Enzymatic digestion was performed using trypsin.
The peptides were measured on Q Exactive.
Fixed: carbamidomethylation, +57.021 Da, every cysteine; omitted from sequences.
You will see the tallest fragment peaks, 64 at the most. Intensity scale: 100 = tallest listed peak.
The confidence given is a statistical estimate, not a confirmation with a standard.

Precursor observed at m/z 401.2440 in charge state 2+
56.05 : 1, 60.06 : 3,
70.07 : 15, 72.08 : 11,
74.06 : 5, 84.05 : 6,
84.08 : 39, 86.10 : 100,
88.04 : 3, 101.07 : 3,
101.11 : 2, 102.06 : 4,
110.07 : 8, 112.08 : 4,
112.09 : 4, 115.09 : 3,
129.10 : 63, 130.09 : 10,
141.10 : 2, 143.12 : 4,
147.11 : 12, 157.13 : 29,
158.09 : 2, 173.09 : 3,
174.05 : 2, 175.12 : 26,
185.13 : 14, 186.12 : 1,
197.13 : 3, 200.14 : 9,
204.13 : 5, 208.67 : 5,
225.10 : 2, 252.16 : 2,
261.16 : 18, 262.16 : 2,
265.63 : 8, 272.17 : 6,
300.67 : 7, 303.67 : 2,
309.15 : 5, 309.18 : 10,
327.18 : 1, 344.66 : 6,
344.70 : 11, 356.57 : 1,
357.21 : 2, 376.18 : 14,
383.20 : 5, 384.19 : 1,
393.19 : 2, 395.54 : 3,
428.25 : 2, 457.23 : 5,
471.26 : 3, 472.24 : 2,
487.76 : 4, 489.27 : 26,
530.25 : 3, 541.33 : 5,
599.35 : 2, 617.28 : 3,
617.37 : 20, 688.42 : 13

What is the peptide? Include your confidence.
1. LAKLDGGK: almost certain

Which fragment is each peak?
immonium K-17 84.08, immonium L/I 86.10, immonium D 88.04, immonium K 101.11, y1-18 129.10, y1-17 130.09, y1 147.11, a2 157.13, b2 185.13, y2-18 186.12, internal AK 200.14, y2 204.13, y3 261.16, y6-17^2 300.67, y6^2 309.18, y7^2 344.70, internal KLD 357.21, y4 376.18, internal AKLD 428.25, y5-18 471.26, y5-17 472.24, y5 489.27, y6-18 599.35

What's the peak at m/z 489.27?
At m/z 489.27: y5, corresponding to the last 5 residues (LDGGK), charge 1+.

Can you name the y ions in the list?
y1, y2, y3, y4, y5, y6 and y7.

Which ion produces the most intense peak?
m/z 86.10 = immonium L/I; the immonium ion of leucine or isoleucine.